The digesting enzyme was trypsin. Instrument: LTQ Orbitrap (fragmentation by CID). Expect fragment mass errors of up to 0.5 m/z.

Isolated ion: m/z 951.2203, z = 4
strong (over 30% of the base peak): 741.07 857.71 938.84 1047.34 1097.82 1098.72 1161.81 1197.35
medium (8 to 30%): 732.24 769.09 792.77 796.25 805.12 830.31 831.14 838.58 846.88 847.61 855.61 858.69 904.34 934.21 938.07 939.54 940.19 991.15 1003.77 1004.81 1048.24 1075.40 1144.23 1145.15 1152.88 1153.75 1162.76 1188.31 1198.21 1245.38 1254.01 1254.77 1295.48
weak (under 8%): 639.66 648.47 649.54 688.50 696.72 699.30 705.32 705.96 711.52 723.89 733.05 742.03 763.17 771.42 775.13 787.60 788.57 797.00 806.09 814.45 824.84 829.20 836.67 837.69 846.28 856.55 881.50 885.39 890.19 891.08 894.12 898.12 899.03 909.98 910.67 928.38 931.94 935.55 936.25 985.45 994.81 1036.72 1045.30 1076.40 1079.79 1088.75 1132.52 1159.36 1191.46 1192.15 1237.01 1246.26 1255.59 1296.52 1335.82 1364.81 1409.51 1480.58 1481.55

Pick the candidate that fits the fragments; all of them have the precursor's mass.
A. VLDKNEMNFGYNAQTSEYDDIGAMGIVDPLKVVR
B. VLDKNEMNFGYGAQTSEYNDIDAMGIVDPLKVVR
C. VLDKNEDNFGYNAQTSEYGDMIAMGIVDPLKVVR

Select C (VLDKNEDNFGYNAQTSEYGDMIAMGIVDPLKVVR). Matched b and y ions stand at 15 for A, 15 for B and 36 for C.

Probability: 99%
Marked peaks:
| m/z | ion |
|---|---|
| 699.30 | b6 |
| 711.52 | y6 |
| 741.07 | b13^2 |
| 805.12 | b14^2 |
| 814.45 | b7 |
| 855.61 | b15^2 |
| 857.71 | y16^2 |
| 928.38 | b8 |
| 938.84 | y17^2 |
| 1003.77 | y18^2 |
| 1047.34 | y19^2 |
| 1075.40 | b9 |
| 1076.40 | b9 iso1 |
| 1097.82 | y20^2 |
| 1132.52 | b10 |
| 1161.81 | y21^2 |
| 1188.31 | y22-18^2 or b21-17^2 |
| 1197.35 | y22^2 |
| 1254.01 | y23^2 |
| 1295.48 | b11 |
| 1296.52 | b11 iso1 |
| 1335.82 | y24^2 |
| 1409.51 | b12 |
| 1480.58 | b13 |
| 1481.55 | b13 iso1 |